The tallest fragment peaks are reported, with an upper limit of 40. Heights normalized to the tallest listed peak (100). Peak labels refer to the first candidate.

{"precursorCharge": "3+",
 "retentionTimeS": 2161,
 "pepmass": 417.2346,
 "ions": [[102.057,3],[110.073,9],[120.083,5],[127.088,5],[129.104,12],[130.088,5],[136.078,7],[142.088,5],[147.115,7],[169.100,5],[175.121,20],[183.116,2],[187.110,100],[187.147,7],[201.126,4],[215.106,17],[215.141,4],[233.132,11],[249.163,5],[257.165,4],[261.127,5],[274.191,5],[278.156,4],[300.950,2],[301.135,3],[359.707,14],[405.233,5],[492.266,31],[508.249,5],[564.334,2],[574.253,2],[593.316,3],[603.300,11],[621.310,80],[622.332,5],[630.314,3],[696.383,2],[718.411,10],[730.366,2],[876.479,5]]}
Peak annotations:
| m/z | ion |
|---|---|
| 175.121 | y1 |
| 359.707 | y6++ |
| 233.132 | a2 |
| 718.411 | y6 |
| 136.078 | Imm-Y |
| 261.127 | b2 |
| 876.479 | y8 |
| 120.083 | Imm-F |
| 564.334 | y4 |
Proposed peptide: PYLGTPGNFKR
Reliability: near certain, 99%
Next best: none close
Modifications: none | Calculated mass: 1248.6615 Da | Intensity explained: 18% | Bond coverage: 5 of 10 | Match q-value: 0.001 | From protein: Phosphopentomutase (deoB, A0AAW9JTJ2) | Position in protein: 194-204 | Organism: Carnobacterium maltaromaticum | Observed mass: 1248.682 Da

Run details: Sample details: material: bacterial cells; medium: meat simulation medium; time: exponential growth phase. For digestion, trypsin was used. The mass spectrometer used was Q Exactive HF-X, with HCD as the fragmentation method.